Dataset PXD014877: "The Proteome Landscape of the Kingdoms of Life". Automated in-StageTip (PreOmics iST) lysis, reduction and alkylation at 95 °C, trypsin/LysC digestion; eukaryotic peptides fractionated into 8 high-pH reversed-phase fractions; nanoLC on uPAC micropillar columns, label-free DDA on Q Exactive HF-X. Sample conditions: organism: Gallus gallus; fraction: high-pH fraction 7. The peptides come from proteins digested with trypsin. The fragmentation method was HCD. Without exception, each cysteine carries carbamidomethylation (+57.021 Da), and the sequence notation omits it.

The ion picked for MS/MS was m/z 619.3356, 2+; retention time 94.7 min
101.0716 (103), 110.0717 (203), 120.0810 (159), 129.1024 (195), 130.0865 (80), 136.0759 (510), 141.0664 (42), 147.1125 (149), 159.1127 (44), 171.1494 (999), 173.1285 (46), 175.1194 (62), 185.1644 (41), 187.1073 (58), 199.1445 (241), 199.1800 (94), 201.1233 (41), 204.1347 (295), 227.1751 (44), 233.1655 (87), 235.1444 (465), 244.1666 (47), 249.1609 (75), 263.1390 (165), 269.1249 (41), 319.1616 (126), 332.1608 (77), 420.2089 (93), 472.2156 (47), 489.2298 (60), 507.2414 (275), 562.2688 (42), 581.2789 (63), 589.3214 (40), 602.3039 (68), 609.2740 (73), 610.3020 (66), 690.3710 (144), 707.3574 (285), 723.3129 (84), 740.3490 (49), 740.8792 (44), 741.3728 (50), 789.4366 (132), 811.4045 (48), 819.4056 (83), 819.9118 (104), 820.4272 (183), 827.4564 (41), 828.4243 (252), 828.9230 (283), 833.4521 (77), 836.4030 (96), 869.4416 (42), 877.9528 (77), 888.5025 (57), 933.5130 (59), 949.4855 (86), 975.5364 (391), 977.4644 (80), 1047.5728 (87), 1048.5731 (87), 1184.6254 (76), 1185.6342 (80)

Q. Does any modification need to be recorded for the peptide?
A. No modifications to list.

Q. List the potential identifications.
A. YVSVVTEEIAK (99%)

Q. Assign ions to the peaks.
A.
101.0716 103 none
110.0717 203 none
120.0810 159 none
129.1024 195 y1-H2O
130.0865 80 y1-NH3
136.0759 510 imm. Y
141.0664 42 none
147.1125 149 y1
159.1127 44 none
171.1494 999 none
173.1285 46 none
175.1194 62 none
185.1644 41 none
187.1073 58 none
199.1445 241 none
199.1800 94 none
201.1233 41 y2-NH3
204.1347 295 none
227.1751 44 none
233.1655 87 none
235.1444 465 a2
244.1666 47 none
249.1609 75 none
263.1390 165 b2
269.1249 41 none
319.1616 126 none
332.1608 77 b3-H2O
420.2089 93 none
472.2156 47 none
489.2298 60 none
507.2414 275 none
562.2688 42 none
581.2789 63 none
589.3214 40 y5
602.3039 68 none
609.2740 73 none
610.3020 66 none
690.3710 144 y6
707.3574 285 none
723.3129 84 none
740.3490 49 none
740.8792 44 none
741.3728 50 none
789.4366 132 y7
811.4045 48 none
819.4056 83 none
819.9118 104 none
820.4272 183 none
827.4564 41 none
828.4243 252 none
828.9230 283 none
833.4521 77 none
836.4030 96 none
869.4416 42 none
877.9528 77 none
888.5025 57 y8
933.5130 59 none
949.4855 86 none
975.5364 391 y9
977.4644 80 none
1047.5728 87 none
1048.5731 87 none
1184.6254 76 none
1185.6342 80 none

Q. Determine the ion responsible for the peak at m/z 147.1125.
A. You are looking at y1 at m/z 147.1125, which corresponds to the last residue (K), charge 1+.

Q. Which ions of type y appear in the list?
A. y1, y5, y6, y7, y8 and y9.